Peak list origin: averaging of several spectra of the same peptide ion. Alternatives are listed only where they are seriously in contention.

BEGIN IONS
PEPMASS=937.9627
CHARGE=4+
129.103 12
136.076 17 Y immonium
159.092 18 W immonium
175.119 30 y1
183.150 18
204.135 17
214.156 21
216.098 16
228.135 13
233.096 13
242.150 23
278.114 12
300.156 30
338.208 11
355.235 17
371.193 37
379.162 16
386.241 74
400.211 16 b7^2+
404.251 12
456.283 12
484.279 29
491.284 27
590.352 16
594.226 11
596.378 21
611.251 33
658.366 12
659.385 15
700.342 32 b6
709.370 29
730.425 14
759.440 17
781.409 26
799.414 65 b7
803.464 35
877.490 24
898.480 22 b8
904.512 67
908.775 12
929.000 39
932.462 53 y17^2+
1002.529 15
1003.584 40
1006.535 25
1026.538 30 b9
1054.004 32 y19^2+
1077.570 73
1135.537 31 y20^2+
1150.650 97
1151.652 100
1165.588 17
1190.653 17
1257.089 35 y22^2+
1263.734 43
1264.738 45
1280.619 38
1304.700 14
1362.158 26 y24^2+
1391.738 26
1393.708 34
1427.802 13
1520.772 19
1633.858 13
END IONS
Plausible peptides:
  GHYTQLVVQPLGWYNEPLTVVMHGDDAPQRGDR - good, 90%
Mods: none | Chemical formula: C166H250N48O50S | Theoretical neutral mass: 3747.8216 Da | Order not shown by the fragments: G1-L6, P10-L11, G12-W13, N15-E16, P17-D32

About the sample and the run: Species: Escherichia coli. Spectra were acquired by HCD fragmentation.